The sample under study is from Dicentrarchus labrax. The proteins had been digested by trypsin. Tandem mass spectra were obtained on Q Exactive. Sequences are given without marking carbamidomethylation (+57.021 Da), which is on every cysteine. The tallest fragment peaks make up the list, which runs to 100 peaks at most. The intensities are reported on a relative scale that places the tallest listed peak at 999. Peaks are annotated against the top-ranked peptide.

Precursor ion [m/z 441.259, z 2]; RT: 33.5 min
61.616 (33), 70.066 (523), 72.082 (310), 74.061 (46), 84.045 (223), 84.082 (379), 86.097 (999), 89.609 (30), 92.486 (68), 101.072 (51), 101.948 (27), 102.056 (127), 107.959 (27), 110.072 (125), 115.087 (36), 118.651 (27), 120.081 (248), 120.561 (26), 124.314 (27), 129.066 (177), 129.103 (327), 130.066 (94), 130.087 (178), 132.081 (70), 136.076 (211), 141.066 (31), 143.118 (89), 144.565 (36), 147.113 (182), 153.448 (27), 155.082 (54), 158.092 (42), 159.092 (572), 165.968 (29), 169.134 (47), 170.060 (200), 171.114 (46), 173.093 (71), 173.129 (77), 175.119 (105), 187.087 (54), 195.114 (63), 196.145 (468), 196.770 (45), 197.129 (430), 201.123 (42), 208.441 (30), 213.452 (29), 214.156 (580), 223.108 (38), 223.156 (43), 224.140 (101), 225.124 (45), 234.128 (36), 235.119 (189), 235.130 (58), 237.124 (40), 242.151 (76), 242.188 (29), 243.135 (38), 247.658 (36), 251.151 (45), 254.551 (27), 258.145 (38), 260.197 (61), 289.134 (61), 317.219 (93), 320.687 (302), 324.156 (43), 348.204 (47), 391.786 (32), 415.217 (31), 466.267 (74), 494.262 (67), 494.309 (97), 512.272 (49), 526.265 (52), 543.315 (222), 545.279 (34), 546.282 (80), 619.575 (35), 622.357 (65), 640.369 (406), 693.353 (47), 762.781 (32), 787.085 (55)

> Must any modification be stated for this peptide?
No, there is none to report.

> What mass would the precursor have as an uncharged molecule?
Take the m/z, subtract 1.00728, multiply what remains by 2, and you get 880.503 Da.

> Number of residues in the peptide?
Peptide length = 8 residues.

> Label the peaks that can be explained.
70.066 (imm. P), 84.045 (imm. E-18), 84.082 (imm. K-17), 86.097 (imm. L/I), 101.072 (a(1)), 102.056 (imm. E), 129.103 (y(1)-18), 130.087 (y(1)-17), 147.113 (y(1)), 214.156 (a(2)), 224.140 (b(2)-18), 225.124 (b(2)-17), 242.151 (b(2)), 242.188 (y(2)-18), 260.197 (y(2)), 317.219 (y(3)), 320.687 (y(6)^2), 324.156 (internal PPE), 494.262 (internal PPEGL), 543.315 (y(5)), 622.357 (y(6)-18), 640.369 (y(6))

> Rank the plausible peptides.
QIPPEGLK
Est. probability: 99%
Other candidates: none

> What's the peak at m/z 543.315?
The ion y(5) gives the peak at m/z 543.315; it corresponds to the last 5 residues (PEGLK), charge 1+.